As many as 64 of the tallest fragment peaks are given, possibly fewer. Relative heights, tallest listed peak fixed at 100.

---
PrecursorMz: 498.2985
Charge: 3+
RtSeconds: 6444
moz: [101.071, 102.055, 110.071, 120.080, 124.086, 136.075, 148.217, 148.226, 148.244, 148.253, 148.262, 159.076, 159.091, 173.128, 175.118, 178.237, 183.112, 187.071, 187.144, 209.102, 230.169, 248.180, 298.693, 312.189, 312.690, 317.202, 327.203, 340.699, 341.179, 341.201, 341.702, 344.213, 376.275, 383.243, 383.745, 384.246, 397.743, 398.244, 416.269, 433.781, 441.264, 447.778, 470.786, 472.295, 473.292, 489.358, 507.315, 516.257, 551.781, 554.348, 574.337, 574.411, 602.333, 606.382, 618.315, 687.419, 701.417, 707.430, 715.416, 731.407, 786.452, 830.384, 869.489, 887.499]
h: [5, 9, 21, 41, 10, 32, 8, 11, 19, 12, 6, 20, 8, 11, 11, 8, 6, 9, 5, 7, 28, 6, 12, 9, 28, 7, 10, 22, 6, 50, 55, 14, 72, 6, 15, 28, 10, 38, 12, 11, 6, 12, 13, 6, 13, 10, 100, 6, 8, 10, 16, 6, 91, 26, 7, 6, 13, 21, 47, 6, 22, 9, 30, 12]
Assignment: [TMT6plex]-SVGELATVMK[TMT6plex]
Confidence: 99%
Runners-up: -
Theoretical neutral mass: 1491.8736 Da; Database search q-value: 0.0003; Residues whose order the peaks leave open: none
Ion assignments:
- 507.32: y(2)
- 602.33: b(4)
- 376.28: y(1)
- 715.42: b(5)
- 869.49: b(7)-H2O
- 230.17: tag ion
- 606.38: y(3)
- 786.45: b(6)
- 707.43: y(4)
- 574.34: a(4)
- 473.29: b(3)
- 416.27: b(2)
- 887.50: b(7)
- 102.06: E immonium
- 317.20: b(1)
- 687.42: a(5)

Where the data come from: This one is from Felis catus. Sample conditions: material: kidney cortex. Protease: trypsin. Instrument = Orbitrap Fusion Lumos.